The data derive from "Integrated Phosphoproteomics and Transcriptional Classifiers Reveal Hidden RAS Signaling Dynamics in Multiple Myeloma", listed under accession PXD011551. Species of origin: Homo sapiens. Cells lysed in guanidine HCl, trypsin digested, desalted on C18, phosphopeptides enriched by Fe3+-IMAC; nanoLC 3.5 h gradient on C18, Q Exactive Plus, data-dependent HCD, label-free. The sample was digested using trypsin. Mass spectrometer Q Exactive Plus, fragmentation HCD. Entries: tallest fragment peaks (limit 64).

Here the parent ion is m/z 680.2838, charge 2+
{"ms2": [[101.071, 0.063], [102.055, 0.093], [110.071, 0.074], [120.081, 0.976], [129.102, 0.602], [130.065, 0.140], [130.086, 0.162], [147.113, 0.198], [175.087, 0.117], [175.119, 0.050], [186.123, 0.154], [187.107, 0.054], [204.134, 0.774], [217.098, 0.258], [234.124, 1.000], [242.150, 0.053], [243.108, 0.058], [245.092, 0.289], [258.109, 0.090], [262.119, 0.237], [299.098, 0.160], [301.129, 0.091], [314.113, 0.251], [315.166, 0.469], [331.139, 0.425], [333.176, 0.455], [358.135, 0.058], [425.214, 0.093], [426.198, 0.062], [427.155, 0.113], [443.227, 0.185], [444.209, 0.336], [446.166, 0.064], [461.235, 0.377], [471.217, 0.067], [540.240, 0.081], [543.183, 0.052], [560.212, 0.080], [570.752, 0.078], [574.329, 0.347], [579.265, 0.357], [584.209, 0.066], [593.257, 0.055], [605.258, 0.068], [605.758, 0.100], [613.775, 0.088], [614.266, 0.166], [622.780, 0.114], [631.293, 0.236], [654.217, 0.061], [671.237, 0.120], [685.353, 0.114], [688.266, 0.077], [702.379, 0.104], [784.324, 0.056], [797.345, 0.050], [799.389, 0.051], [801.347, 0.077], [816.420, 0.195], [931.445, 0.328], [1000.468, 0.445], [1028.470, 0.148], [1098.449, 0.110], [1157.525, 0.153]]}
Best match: NFS[Phospho]DNQLQEGK
Confidence: firm, 99%
Chemical formula: C53H83N16O24P | Calculated mass: 1358.5504 Da | Share of listed intensity explained: 72% | From protein: Transgelin-2 (TAGLN2, P37802) | Taxon: Homo sapiens
Identified fragments:
| m/z | ion |
|---|---|
| 101.071 | immonium Q |
| 102.055 | immonium E |
| 120.081 | immonium F |
| 129.102 | y1-H2O |
| 130.086 | y1-NH3 |
| 147.113 | y1 |
| 186.123 | y2-H2O |
| 187.107 | y2-NH3 |
| 204.134 | y2 |
| 234.124 | a2 |
| 242.150 | QL internal |
| 243.108 | NQ internal |
| 245.092 | b2-NH3 |
| 258.109 | QE internal |
| 262.119 | b2 |
| 315.166 | y3-H2O |
| 331.139 | b3-H3PO4 |
| 333.176 | y3 |
| 358.135 | DNQ internal |
| 443.227 | y4-H2O |
| 444.209 | y4-NH3 |
| 446.166 | b4-H3PO4 |
| 461.235 | y4 |
| 471.217 | DNQL internal |
| 560.212 | b5-H3PO4 |
| 631.293 | parent-H3PO4 2+ |
| 685.353 | y6-NH3 |
| 688.266 | b6-H3PO4 |
| 702.379 | y6 |
| 799.389 | y7-NH3 |
| 801.347 | b7-H3PO4 |
| 816.420 | y7 |
| 931.445 | y8 |
| 1000.468 | y9-H3PO4 |
| 1098.449 | y9 |